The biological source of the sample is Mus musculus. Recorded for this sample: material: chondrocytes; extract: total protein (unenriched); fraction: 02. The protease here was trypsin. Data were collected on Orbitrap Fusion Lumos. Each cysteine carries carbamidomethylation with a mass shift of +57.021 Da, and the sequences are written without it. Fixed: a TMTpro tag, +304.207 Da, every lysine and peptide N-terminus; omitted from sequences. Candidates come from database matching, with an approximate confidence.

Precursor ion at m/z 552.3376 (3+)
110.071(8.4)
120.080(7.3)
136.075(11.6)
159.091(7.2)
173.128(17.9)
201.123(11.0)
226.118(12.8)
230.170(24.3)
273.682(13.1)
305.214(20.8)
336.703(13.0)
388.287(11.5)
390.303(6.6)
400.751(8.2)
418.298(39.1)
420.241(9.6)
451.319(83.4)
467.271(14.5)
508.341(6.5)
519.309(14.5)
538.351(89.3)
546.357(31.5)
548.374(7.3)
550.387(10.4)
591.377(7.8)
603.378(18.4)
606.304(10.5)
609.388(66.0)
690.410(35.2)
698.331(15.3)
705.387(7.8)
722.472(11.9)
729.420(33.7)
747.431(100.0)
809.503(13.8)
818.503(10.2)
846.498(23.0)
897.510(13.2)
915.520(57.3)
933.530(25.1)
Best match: LQGSGVSLASK
Confidence: 99%
Other possibilities: none
Modified residues: only the fixed ones
Elemental formula: C60[13C]14H129N15[15N]4O22
Calculated monoisotopic mass: 1653.9911 Da
Error: -0.1 ppm
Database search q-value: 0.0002
From protein: AHNAK nucleoprotein (Ahnak, E9Q616)
Position in protein: 5614-5624
Explained peaks: int(SL-CO) (173.128), int(SL) (201.123), whole tag (305.214), a(1) (390.303), b(1) (418.298), y(1) (451.319), y(2) (538.351), b(2) (546.357), y(3)-H2O (591.377), b(3) (603.378), y(3) (609.388), b(4) (690.410), y(4) (722.472), b(5)-H2O (729.420), b(5) (747.431), y(5) (809.503), a(6) (818.503), b(6) (846.498), b(7)-H2O (915.520), b(7) (933.530)